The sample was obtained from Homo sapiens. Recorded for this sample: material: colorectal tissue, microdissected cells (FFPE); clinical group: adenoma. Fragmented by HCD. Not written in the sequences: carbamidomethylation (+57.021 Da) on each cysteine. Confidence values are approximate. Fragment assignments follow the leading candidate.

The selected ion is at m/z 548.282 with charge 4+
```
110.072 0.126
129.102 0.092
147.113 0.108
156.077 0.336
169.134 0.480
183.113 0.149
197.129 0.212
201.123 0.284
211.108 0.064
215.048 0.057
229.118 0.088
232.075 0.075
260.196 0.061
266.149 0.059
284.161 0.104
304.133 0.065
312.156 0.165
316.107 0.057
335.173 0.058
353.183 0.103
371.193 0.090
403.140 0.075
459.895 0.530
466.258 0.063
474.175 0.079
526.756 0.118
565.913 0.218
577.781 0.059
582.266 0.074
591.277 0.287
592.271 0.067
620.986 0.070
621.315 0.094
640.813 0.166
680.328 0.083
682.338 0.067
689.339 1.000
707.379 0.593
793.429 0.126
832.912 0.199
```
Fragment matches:
110.07: immonium H
156.08: y1
169.13: int(PV-CO)
197.13: int(PV)
201.12: a2
211.11: b2-H2O
229.12: b2
266.15: int(PVS-H2O)
284.16: int(PVS)
312.16: b3-H2O
316.11: y2
371.19: int(PVSS)
403.14: y3
459.90: y12(3+)
474.18: y4
526.76: y9(2+)
591.28: y10(2+)
620.99: y17(3+)
621.32: y17(3+) isotope
640.81: y11(2+)
680.33: y12-H2O(2+)
682.34: b7-H2O
689.34: y12(2+)
832.91: y15(2+)
Likeliest peptide: EVTPVSSIPVETHRALASCH
How sure: 99%
Competing matches: none found
Modifications: only the fixed ones
Calculated mass: 2189.0899 Da
Explained intensity: 71%
Protein: Endoplasmic reticulum transmembrane helix translocase (ATP13A1, Q9HD20)
Location: 556-575
Taxon: Homo sapiens
Precursor neutral mass: 2189.099 Da
Order not shown by the fragments: E1-V2, P4-V5, S6-I8, T12-L16